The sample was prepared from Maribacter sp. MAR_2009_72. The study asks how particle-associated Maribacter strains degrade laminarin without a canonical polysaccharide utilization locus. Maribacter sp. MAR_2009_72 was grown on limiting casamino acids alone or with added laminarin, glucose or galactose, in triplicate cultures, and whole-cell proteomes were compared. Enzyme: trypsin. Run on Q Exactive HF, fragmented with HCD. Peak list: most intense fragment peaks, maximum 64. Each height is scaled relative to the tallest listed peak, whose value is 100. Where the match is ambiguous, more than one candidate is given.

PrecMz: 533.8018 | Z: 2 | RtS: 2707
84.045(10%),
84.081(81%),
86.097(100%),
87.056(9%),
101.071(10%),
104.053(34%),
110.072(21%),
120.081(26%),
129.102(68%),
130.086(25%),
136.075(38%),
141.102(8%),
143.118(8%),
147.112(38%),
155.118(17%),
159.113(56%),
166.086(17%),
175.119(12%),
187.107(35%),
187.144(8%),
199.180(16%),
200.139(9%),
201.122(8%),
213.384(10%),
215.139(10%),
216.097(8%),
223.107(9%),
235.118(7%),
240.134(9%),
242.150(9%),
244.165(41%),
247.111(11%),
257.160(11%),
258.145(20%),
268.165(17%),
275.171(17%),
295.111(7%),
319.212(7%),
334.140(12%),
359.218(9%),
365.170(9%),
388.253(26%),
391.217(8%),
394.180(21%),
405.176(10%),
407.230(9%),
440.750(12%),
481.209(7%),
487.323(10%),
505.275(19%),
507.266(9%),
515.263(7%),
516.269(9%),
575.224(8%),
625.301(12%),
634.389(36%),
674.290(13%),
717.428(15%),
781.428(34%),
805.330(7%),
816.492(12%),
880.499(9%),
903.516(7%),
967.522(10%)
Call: VSVM(ox)FVIQK (prob. 99%)
Elemental formula: C49H83N11O13S; Error: -0.2 ppm; Bond coverage: 8 of 8; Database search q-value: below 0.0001; Observed mass: 1065.589 Da
Fragment assignments: 84.05 imm Q-NH3 | 84.08 imm K-NH3 | 86.10 imm L/I | 101.07 imm Q | 104.05 imm M | 120.08 imm F | 129.10 y1-H2O | 130.09 y1-NH3 | 147.11 y1 | 159.11 a2 | 187.11 b2 | 242.15 int. IQ | 244.17 y4^2+ | 247.11 int. VM(ox) | 257.16 y2-H2O | 258.15 y2-NH3 | 268.17 b3-H2O | 275.17 y2 | 295.11 int. M(ox)F | 334.14 int. SVM(ox) | 359.22 y6-CH4SO^2+ | 388.25 y3 | 391.22 y6^2+ | 394.18 int. VM(ox)F | 440.75 y7^2+ | 481.21 int. SVM(ox)F | 487.32 y4 | 634.39 y5 | 717.43 y6-CH4SO | 781.43 y6 | 816.49 y7-CH4SO | 880.50 y7 | 967.52 y8